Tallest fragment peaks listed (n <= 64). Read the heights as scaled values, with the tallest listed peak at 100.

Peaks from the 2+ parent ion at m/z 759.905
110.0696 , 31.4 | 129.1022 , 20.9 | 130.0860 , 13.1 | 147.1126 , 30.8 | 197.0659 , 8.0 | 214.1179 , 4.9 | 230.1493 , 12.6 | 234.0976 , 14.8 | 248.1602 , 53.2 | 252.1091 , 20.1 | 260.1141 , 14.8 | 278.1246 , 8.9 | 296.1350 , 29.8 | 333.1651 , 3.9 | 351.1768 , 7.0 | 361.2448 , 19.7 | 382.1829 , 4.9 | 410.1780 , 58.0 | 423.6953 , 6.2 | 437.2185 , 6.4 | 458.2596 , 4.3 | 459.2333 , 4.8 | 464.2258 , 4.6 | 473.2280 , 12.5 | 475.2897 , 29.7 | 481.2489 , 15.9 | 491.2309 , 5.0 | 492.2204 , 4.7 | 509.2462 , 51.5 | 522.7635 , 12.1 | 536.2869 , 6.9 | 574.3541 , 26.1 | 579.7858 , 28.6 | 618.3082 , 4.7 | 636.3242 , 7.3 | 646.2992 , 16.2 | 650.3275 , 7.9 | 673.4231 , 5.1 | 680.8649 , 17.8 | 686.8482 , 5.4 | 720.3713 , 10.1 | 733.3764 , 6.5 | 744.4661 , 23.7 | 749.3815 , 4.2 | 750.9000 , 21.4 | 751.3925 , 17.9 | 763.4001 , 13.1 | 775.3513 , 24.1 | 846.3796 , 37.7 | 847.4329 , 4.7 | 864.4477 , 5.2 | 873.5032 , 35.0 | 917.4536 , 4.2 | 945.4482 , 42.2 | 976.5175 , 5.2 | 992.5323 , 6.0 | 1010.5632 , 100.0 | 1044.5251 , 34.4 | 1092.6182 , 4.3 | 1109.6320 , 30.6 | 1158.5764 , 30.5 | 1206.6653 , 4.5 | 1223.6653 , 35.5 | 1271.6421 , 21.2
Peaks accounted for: imm. H at 110.07; y1-H2O at 129.10; y1-NH3 at 130.09; y1 at 147.11; internal NV at 214.12; y2-H2O at 230.15; y2 at 248.16; internal HN at 252.11; b3-H2O at 278.12; b3 at 296.14; internal HNV at 351.18; y3 at 361.24; a4 at 382.18; b4 at 410.18; b8²⁺ at 423.70; y4-NH3 at 458.26; b9-H2O²⁺ at 464.23; b9²⁺ at 473.23; y4 at 475.29; a5 at 481.25; b5-H2O at 491.23; b5-NH3 at 492.22; b5 at 509.25; b10²⁺ at 522.76; y5 at 574.35; b11²⁺ at 579.79; a6 at 618.31; b12²⁺ at 636.32; b6 at 646.30; y6 at 673.42; y12²⁺ at 680.86; b13²⁺ at 686.85; y7 at 744.47; prec-H2O²⁺ at 750.90; prec-NH3²⁺ at 751.39; b7 at 775.35; b8 at 846.38; y8 at 873.50; a9 at 917.45; b9 at 945.45; y9 at 1010.56; b10 at 1044.53; y10-NH3 at 1092.62; y10 at 1109.63; b11 at 1158.58; y11-NH3 at 1206.67; y11 at 1223.67; b12 at 1271.64
Putative peptide: GTHNVHEAVVNLTK (high)
Chemical formula: C65H107N21O21; Calculated mass: 1517.7950 Da; Share of listed intensity explained: 89%; Backbone bonds with an ion: 12 of 13; Protein match: Amine oxidase (SMACR_08598, A0A8S8ZVK4)

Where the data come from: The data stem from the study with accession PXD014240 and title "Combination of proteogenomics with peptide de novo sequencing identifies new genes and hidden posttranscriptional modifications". The sample originates from Sordaria macrospora. Sample conditions: strain: R19027 (wild type); genotype: wild type; genome: PRJNA391581; material: mycelium; time: 7 days; medium: BMM liquid medium; method: trypsin digestion, pH 8. Digest: trypsin.